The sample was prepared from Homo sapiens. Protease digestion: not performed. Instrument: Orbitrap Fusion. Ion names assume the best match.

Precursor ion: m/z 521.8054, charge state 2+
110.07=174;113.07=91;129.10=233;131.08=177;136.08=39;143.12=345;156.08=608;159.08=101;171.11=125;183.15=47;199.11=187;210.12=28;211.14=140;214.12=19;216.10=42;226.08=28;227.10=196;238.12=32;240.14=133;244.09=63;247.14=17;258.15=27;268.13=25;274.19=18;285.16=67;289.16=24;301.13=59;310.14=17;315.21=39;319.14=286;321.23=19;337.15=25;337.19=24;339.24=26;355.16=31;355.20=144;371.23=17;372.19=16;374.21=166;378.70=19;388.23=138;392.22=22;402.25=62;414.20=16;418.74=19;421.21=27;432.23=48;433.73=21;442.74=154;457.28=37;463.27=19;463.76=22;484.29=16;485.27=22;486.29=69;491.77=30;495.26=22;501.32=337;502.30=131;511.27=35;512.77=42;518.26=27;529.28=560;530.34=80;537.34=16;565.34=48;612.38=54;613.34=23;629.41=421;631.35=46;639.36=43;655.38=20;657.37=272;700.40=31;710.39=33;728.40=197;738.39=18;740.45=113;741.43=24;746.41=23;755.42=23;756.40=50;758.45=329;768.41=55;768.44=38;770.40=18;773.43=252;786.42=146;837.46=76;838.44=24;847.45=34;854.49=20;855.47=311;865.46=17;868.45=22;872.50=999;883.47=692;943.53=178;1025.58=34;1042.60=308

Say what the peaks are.
y2 +RV = 274.19; y3 +N = 388.23; y4 +I = 501.32; y5 +K = 629.41; y5^2+ = 315.21; y6 +E = 758.45; y7 +N = 872.50; y8^2+ +V = 486.29; b2 +AV = 171.11; b3 +N = 285.16; b4 +E = 414.20; b6 +KI = 655.38; b8^2+ +NR = 463.27; y4-NH3 = 484.29; y5-NH3 = 612.38; y6-H2O = 740.45; y6-NH3 = 741.43; y7-H2O = 854.49; y7-NH3 = 855.47; b3-NH3 = 268.13; a2 = 143.12; precursor = 1042.60; int(NEK) = 372.19; int(NEKI) = 485.27

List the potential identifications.
1. AVNEKINRV	99%
Another precursor seems to contribute: GTPEKPLYH (2+), giving y1 = 156.08; b2 = 159.08; y2 = 319.14; y3 = 432.23; y4 = 529.28; y5 = 657.37; y6 = 786.42; y7 = 883.47